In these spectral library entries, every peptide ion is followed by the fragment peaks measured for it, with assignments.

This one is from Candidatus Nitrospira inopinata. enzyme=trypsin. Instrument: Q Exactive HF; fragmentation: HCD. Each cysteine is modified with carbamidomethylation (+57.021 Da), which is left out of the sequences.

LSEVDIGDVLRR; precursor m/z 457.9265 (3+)
1102.575 | 23; 1084.573 | 24; 1025.576 | 23 = y(9)-17; 997.528 | 15; 943.537 | 34 = y(8); 926.508 | 85 = y(8)-17
883.501 | 15; 828.506 | 18 = y(7); 811.483 | 44 = y(7)-17; 787.432 | 18; 769.420 | 16; 715.422 | 80 = y(6)
698.395 | 167 = y(6)-17; 697.410 | 15 = y(6)-18; 672.403 | 20; 655.395 | 33; 654.394 | 33; 641.377 | 26 = y(5)-17
634.834 | 46; 629.842 | 962 = y(11)(2+); 629.781 | 14; 620.837 | 75 = y(11)-18(2+); 586.326 | 456 = y(10)(2+); 577.321 | 135 = y(10)-18(2+)
574.333 | 33; 571.329 | 18; 559.321 | 14; 543.373 | 108 = y(4); 541.313 | 27; 526.347 | 33 = y(4)-17
521.805 | 389 = y(9)(2+); 500.237 | 14; 473.282 | 16; 472.271 | 293 = y(8)(2+); 471.258 | 17; 463.759 | 21 = y(8)-17(2+)
449.271 | 20; 444.305 | 19 = y(3); 443.262 | 17; 439.220 | 14; 436.283 | 19; 431.178 | 69 = int SEVD
427.278 | 33 = y(3)-17; 419.748 | 15; 414.757 | 999 = y(7)(2+); 413.167 | 21; 411.224 | 16 = b(4)-18; 406.245 | 23 = y(7)-17(2+)
401.168 | 23 = int DIGD; 387.272 | 27; 358.215 | 118 = y(6)(2+); 358.173 | 22; 344.145 | 28 = int EVD; 341.146 | 22
330.167 | 15 = b(3); 329.703 | 29 = y(5)(2+); 328.187 | 16 = int VDI; 326.135 | 63 = int EVD-18; 316.151 | 37 = int SEV; 312.156 | 70 = b(3)-18
303.419 | 28; 298.140 | 17 = int SEV-18; 286.140 | 15 = int DIG; 272.190 | 285 = y(4)(2+); 272.173 | 22; 256.050 | 49
247.010 | 19; 239.024 | 34; 229.119 | 45 = int EV; 228.135 | 27; 217.082 | 224 = int SE; 215.140 | 25
215.104 | 28 = int VD; 211.108 | 42 = int EV-18; 211.010 | 40; 210.026 | 51; 204.088 | 111; 203.104 | 301
201.124 | 273 = b(2); 199.072 | 38 = int SE-18; 189.087 | 87 = int SE-28; 187.108 | 15 = int VD-28; 186.078 | 16; 183.113 | 140 = b(2)-18
178.054 | 20; 175.119 | 315 = y(1); 173.129 | 262 = a(2); 171.077 | 18; 155.118 | 58; 144.113 | 16
136.076 | 18; 129.103 | 28; 128.108 | 15; 127.087 | 44; 125.108 | 39; 120.081 | 19
116.071 | 384; 112.088 | 58 = Imm-R-17; 110.072 | 17; 102.056 | 94 = Imm-E
Reliability: near certain

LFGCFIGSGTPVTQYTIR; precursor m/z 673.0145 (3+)
1279.668 | 49 = y(12); 1261.655 | 131 = y(12)-18; 1045.525 | 174; 1022.474 | 75 = b(10)-18; 977.543 | 846 = y(8); 960.521 | 52 = y(8)-17
948.476 | 57; 942.036 | 54; 933.520 | 53; 908.008 | 143; 907.506 | 102; 899.494 | 305
898.994 | 109; 890.983 | 98; 890.483 | 61; 886.506 | 141; 886.003 | 103; 885.497 | 56
880.490 | 300 = y(7); 877.991 | 131; 877.486 | 107; 842.451 | 52; 841.436 | 49; 830.971 | 672
830.470 | 437; 822.459 | 589; 821.959 | 429; 821.467 | 64; 817.430 | 72; 813.947 | 120
813.446 | 107; 809.469 | 158; 808.966 | 123; 808.459 | 85; 807.957 | 66; 800.956 | 98
800.456 | 80; 792.445 | 70; 781.422 | 999 = y(6); 778.941 | 49; 778.687 | 64; 754.922 | 154
740.926 | 63; 738.367 | 76 = b(6); 737.392 | 62; 719.404 | 77; 689.375 | 88; 680.375 | 269 = y(5)
661.368 | 70; 625.281 | 139 = b(5); 597.341 | 89; 597.286 | 67 = a(5); 556.314 | 49; 552.315 | 334 = y(4)
523.268 | 51; 514.300 | 54; 511.060 | 101; 489.277 | 205 = y(8)(2+); 480.270 | 80 = y(8)-18(2+); 478.213 | 104 = b(4)
450.274 | 66; 450.217 | 50 = a(4); 427.203 | 128; 426.198 | 90; 421.189 | 51 = int CFI; 394.048 | 85
393.044 | 67; 389.251 | 96 = y(3); 365.129 | 222 = int FGC; 343.161 | 70 = int SGTP; 315.130 | 64; 303.427 | 67
301.005 | 200; 298.176 | 67 = int TPV; 288.203 | 51 = y(2); 284.124 | 56; 280.165 | 48 = int TPV-18; 274.119 | 116
272.172 | 56; 272.107 | 63; 261.160 | 145 = b(2); 244.130 | 78; 244.093 | 56; 233.165 | 380 = a(2)
230.114 | 75; 228.135 | 291; 224.995 | 87; 218.060 | 122; 215.140 | 65; 215.114 | 104
210.026 | 116; 203.140 | 131; 197.129 | 162; 187.145 | 56; 185.129 | 55; 178.054 | 152
175.119 | 334 = y(1); 169.134 | 398; 160.043 | 83; 157.098 | 49
Reliability: near certain

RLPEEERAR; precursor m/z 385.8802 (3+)
886.439 | 42 = y(7); 869.410 | 33 = y(7)-17; 772.359 | 45 = y(6)-17; 754.366 | 44; 736.340 | 32; 730.338 | 31
729.354 | 20; 726.380 | 26; 643.316 | 98 = y(5)-17; 625.333 | 252 = b(5); 608.305 | 38 = b(5)-17; 600.311 | 23
597.336 | 169 = a(5); 580.308 | 24; 569.802 | 44; 561.290 | 15; 548.793 | 104; 548.299 | 15
531.301 | 14 = y(4); 514.274 | 116 = y(4)-17; 506.285 | 162; 505.258 | 54; 500.265 | 237 = y(8)(2+); 496.290 | 261 = b(4)
491.752 | 24 = y(8)-17(2+); 491.259 | 28 = b(8)(2+); 479.262 | 46 = b(4)-17; 477.262 | 29; 468.294 | 87 = a(4); 464.746 | 26
455.742 | 97 = b(7)(2+); 451.267 | 18; 447.228 | 16 = b(7)-17(2+); 443.723 | 470 = y(7)(2+); 435.210 | 60 = y(7)-17(2+); 426.207 | 15
409.230 | 23; 395.196 | 26 = y(6)(2+); 391.220 | 17; 380.204 | 389 = p-17(3+); 379.876 | 48 = p-18(3+); 375.199 | 25
371.873 | 26; 368.990 | 14; 366.197 | 60; 356.147 | 24 = int PEE; 343.209 | 15; 330.676 | 268 = y(5)(2+)
326.979 | 25; 322.161 | 21 = y(5)-17(2+); 321.670 | 53 = y(5)-18(2+); 296.151 | 18 = y(7)(3+); 292.145 | 36; 270.193 | 373 = b(2)
270.047 | 20; 266.154 | 999 = y(4)(2+); 257.639 | 29 = y(4)-17(2+); 257.149 | 116 = y(4)-18(2+); 254.161 | 29; 253.645 | 26
253.166 | 57 = b(2)-17; 252.036 | 165; 248.635 | 25; 246.157 | 134 = y(2); 242.198 | 69 = a(2); 241.082 | 16
237.124 | 208; 229.130 | 14 = y(2)-17; 227.624 | 58; 227.103 | 42 = int PE; 225.171 | 120; 215.885 | 21
211.145 | 47 = int LP; 209.093 | 20 = int PE-18; 201.633 | 180 = y(3)(2+); 199.108 | 37 = int PE-28; 184.127 | 45 = b(3)(2+); 183.150 | 151 = int LP-28
175.119 | 183 = y(1); 172.108 | 15; 170.129 | 24; 161.616 | 44; 160.043 | 45; 158.093 | 23 = y(1)-17
157.109 | 75 = y(1)-18; 140.082 | 25; 136.076 | 25; 134.994 | 14; 117.012 | 14; 116.071 | 42
115.087 | 56; 115.022 | 20; 112.088 | 134 = Imm-R-17; 110.072 | 25; 102.056 | 165 = Imm-E; 96.471 | 20
96.467 | 37; 92.017 | 16; 86.097 | 27 = Imm-L/I; 84.045 | 76 = Imm-E-18
Reliability: near certain